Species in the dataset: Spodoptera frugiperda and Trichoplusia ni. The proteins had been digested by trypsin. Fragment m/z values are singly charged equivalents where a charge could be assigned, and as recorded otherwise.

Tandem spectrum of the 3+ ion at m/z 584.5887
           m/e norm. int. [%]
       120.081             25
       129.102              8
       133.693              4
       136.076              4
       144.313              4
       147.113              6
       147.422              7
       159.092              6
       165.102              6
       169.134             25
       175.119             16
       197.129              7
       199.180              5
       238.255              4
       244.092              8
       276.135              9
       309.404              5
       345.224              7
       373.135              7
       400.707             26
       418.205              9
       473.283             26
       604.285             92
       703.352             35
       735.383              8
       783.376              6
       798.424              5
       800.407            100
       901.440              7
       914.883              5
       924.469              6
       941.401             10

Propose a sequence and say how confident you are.
* FQEDDSETPVWQDR (near certain)

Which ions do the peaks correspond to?
120.081 is immonium F; 159.092 is immonium W; 169.134 is int(PV-28); 175.119 is y1; 197.129 is int(PV); 244.092 is int(QD); 276.135 is b2; 373.135 is int(QED); 400.707 is y6^2+; 418.205 is y3; 604.285 is y4; 703.352 is y5; 783.376 is y6-17; 800.407 is y6

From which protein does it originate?
26S proteasome non-ATPase regulatory subunit 6 (SFRICE_003221, A0A2H1VLE5, Spodoptera frugiperda), residues 80 to 93; the same sequence is also encoded elsewhere (other genes: 2).

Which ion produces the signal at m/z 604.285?
m/z 604.285 is identified as y4, representing the last 4 residues (WQDR), charge 1+.